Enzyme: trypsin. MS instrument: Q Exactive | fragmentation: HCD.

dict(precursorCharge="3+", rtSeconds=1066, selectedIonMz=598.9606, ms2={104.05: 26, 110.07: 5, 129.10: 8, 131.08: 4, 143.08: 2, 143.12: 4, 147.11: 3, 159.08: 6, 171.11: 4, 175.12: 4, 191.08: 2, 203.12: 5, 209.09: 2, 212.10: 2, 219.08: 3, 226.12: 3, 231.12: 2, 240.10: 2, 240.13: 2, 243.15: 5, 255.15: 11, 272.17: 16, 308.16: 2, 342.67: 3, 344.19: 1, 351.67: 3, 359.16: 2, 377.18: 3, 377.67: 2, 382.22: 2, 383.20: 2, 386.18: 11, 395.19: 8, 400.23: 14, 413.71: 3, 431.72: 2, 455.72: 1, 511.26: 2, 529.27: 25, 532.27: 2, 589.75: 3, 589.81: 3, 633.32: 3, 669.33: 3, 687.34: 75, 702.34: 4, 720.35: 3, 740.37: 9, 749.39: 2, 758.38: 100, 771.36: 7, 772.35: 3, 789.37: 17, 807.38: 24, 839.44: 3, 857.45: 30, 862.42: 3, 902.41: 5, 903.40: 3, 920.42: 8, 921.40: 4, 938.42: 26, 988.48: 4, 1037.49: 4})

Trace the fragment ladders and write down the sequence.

With m/z 598.9606 and charge 3+, the precursor has a neutral mass of 1793.860 Da.

y ions: C-terminus first, starting mass water plus a proton (19.018):
y1 175.12: +156.10 = R
y2 272.17: +97.05 = P
y3 400.23: +128.06 = Q
y4 529.27: +129.04 = E
y6 687.34: +158.07 = possibly A + S, or G + T
y7 758.38: +71.04 = A
y8 857.45: +99.07 = V
y9 988.48: +131.03 = M
Gap from the last y ion to MH+: 806.39 = an unresolved gap

Reading from the N-terminal end, the b series starts at a proton (1.007):
b2 243.15: +242.14 = possibly E + L/I, or K + N
b3 344.19: +101.04 = T
b5 532.27: +188.08 = possibly G + M, or S + T
b6 633.32: +101.05 = T
b7 720.35: +87.03 = S
b8 807.38: +87.03 = S
b9 938.42: +131.04 = M
b10 1037.49: +99.07 = V

Combined: {242.14}T{188.08}TSSMVA{158.07}EQPR. These steps give only the mass of each gap.

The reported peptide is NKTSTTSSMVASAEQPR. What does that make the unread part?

242.14 Da is NK, whose residues add up to 242.138.
188.08 Da is ST, whose residues add up to 188.080.
158.07 Da is SA, whose residues add up to 158.069.
Its calculated mass is 1793.858 Da, and the precursor gives 1793.860.

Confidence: 95%
Fragment ions:
175.12,y1
272.17,y2
400.23,y3
529.27,y4
687.34,y6
758.38,y7
857.45,y8
988.48,y9
243.15,b2
344.19,b3
532.27,b5
633.32,b6
720.35,b7
807.38,b8
938.42,b9
1037.49,b10
255.15,y2-NH3
382.22,y3-H2O
383.20,y3-NH3
511.26,y4-H2O
669.33,y6-H2O
740.37,y7-H2O
839.44,y8-H2O
226.12,b2-NH3
308.16,b6-H2O^2
702.34,b7-H2O
351.67,b7-H2O^2
789.37,b8-H2O
395.19,b8-H2O^2
920.42,b9-H2O
921.40,b9-NH3
131.08,int(AS-CO)
143.12,int(VA-CO)
159.08,int(AS)
171.11,int(VA)
191.08,int(SM-CO)
203.12,int(MV-CO)
219.08,int(SM)
231.12,int(MV)
359.16,int(ASAE)
104.05,Imm-M